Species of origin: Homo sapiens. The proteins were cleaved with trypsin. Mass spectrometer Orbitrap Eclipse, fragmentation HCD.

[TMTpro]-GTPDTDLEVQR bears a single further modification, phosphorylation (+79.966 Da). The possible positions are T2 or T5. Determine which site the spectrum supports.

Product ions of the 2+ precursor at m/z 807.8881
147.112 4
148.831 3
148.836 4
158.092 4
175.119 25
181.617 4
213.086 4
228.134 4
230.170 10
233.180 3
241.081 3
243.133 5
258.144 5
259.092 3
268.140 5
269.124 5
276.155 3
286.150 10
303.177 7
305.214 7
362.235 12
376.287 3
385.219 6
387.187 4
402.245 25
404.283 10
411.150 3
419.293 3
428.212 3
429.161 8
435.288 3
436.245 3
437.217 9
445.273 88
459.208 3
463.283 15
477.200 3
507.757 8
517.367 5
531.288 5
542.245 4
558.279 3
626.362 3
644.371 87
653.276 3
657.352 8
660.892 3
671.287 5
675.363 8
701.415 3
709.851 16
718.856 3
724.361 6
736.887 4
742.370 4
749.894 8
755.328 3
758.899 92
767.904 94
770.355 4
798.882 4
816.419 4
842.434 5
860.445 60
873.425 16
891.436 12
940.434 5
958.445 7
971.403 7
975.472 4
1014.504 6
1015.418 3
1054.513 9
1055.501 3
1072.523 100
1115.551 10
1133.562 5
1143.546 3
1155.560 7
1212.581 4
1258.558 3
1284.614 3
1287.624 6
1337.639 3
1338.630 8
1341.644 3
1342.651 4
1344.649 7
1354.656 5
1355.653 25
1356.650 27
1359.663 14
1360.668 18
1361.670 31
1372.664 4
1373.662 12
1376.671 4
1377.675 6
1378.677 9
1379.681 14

Site assignment: T2 ([TMTpro]-GT[Phospho]PDTDLEVQR). For y7 at 860.445, y8 at 975.472 and y9 at 1072.523, T2 gives a match and placement on T5 gives none.

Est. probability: 0.99
Fragment assignments: 158.092 = y1-NH3, 175.119 = y1, 213.086 = internal-PD, 228.134 = internal-VQ, 243.133 = internal-LE, 286.150 = y2-NH3, 303.177 = y2, 305.214 = tag ion, 362.235 = b1, 385.219 = y3-NH3, 402.245 = y3, 429.161 = internal-PDTD, 445.273 = b2-H3PO4, 459.208 = internal-TDLE, 531.288 = y4, 542.245 = internal-PDTDL, 626.362 = y5-H2O, 644.371 = y5, 657.352 = b4-H3PO4, 671.287 = internal-PDTDLE, 742.370 = y6-NH3, 755.328 = b4, 758.899 = p-H3PO4(2+), 798.882 = p-H2O(2+), 842.434 = y7-H2O, 860.445 = y7, 873.425 = b6-H3PO4, 958.445 = y8-NH3, 971.403 = b6, 975.472 = y8, 1054.513 = y9-H2O, 1055.501 = y9-NH3, 1072.523 = y9, 1115.551 = b8-H3PO4, 1155.560 = y10-H3PO4